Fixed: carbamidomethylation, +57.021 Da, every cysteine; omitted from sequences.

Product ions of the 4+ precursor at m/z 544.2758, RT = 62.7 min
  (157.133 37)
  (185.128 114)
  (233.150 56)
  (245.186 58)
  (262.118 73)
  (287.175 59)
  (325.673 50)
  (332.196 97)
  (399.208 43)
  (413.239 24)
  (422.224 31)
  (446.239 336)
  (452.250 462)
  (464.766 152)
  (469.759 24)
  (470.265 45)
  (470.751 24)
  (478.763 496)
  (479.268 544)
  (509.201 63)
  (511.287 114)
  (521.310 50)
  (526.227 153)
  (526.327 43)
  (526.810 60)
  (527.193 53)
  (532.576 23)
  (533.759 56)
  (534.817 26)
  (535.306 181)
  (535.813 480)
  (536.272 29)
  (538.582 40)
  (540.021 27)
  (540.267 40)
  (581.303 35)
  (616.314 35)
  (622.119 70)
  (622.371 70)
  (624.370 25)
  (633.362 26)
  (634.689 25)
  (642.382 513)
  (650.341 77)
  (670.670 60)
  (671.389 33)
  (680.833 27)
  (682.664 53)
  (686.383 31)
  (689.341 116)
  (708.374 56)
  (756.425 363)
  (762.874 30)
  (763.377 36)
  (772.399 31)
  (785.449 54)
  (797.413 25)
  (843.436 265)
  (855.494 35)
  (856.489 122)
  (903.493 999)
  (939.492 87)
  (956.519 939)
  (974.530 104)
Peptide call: KGERIASSGAGFSEFPHLHF (fairly confident)
Modifications: none | Calculated mass: 2173.0705 Da | Precursor error: +1.7 ppm | Share of listed intensity explained: 8% | Neutral mass: 2173.074 Da | Residues whose order the peaks leave open: G2-F12, S13-E14, P16-F20
Peak annotations: y5(2+) = 325.673; y6(2+) = 399.208; p-17(4+) = 540.021; p-17(4+) M+1 = 540.267; b12(2+) = 581.303; y5 = 650.341; b14-17(2+) = 680.833; y19(3+) = 682.664; b14(2+) = 689.341; b15(2+) = 762.874; b15(2+) M+1 = 763.377; y6 = 797.413; b10-18 = 939.492

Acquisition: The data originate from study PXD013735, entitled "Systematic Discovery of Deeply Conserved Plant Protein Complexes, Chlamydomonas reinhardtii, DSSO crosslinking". Derived from Chlamydomonas reinhardtii. Sample details: run type: fraction series; strain: UTEX 90; material: whole-cell native extract; treatment: DSSO crosslinking (0.5 mM, 1 hour); extract: size exclusion chromatography fraction of native extract; fraction: SEC fraction 15. Proteins were cut into peptides with chymotrypsin. Fragmentation was carried out by CID, with Orbitrap Fusion Lumos as the instrument.